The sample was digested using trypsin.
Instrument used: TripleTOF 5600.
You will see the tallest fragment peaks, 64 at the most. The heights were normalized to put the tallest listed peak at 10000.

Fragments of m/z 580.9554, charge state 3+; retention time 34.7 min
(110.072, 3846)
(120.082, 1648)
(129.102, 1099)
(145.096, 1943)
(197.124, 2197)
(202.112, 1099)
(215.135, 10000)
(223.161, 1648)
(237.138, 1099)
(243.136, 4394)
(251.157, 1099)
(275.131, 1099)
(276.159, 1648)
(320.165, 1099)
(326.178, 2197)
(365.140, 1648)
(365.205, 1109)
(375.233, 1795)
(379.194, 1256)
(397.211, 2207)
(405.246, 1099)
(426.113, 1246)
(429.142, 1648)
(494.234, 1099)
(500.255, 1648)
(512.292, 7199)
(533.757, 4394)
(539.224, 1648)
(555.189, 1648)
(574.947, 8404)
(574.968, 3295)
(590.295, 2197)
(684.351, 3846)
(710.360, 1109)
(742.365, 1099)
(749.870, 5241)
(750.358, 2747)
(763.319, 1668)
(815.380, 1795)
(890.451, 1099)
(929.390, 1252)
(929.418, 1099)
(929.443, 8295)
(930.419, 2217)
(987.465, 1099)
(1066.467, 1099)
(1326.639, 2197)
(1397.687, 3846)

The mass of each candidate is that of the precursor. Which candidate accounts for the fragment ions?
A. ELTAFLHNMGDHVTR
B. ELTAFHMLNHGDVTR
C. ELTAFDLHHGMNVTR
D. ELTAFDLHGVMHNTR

Candidate A.

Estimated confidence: high
Peak identities: {"y3": 375.233, "y4": 512.292, "y6": 684.351, "y7": 815.380, "y8": 929.418, "y9": 1066.467, "y10²⁺": 590.295, "y11": 1326.639, "y12": 1397.687, "y13²⁺": 749.870, "b2": 243.136, "b4-H2O": 397.211, "a2": 215.135, "precursor-H2O³⁺": 574.947, "Imm-H": 110.072, "Imm-F": 120.082}